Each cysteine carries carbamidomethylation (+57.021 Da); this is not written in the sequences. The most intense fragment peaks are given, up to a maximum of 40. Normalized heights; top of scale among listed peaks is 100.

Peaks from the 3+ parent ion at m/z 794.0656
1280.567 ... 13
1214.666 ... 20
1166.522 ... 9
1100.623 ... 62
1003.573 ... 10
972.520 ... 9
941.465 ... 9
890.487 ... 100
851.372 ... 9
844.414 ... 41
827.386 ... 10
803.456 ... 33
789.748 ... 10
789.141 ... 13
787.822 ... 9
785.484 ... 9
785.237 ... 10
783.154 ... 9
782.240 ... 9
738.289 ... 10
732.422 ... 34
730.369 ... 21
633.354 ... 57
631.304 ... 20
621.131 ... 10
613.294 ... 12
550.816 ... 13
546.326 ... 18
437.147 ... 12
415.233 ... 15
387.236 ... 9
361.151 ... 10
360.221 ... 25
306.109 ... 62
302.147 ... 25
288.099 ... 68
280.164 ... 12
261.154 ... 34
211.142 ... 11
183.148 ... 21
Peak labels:
261.154	y2 +NK
360.221	y3 +V
546.326	y5 +SV
633.354	y6 +S
732.422	y7 +V
803.456	y8 +A
890.487	y9 +S
1003.573	y10 +L
1100.623	y11 +P
550.816	y11^2+
1214.666	y12 +N
972.520	y19^2+
306.109	b3 +SSM
437.147	b4 +M
738.289	b7 +PGF
851.372	b8 +L
1166.522	b11 +SEV
1280.567	b12 +N
288.099	b3-18
183.148	int(PL-28)
211.142	int(PL)
302.147	int(PGF)
415.233	int(PGFL)
631.304	int(PGFLSE)
Proposed peptides:
1. SSMMPGFLSEVNPLSAVSSVVNK [0.99]
Modified residues: none | Formula: C103H170N26O34S2 | Calculated monoisotopic mass: 2379.1814 Da | Precursor mass error: -2.7 ppm | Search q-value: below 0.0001 | Precursor neutral mass: 2379.175 Da

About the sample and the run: Organisms in this study: Macaca mulatta and Rattus norvegicus. Digestion: trypsin. MS/MS acquired on Q Exactive.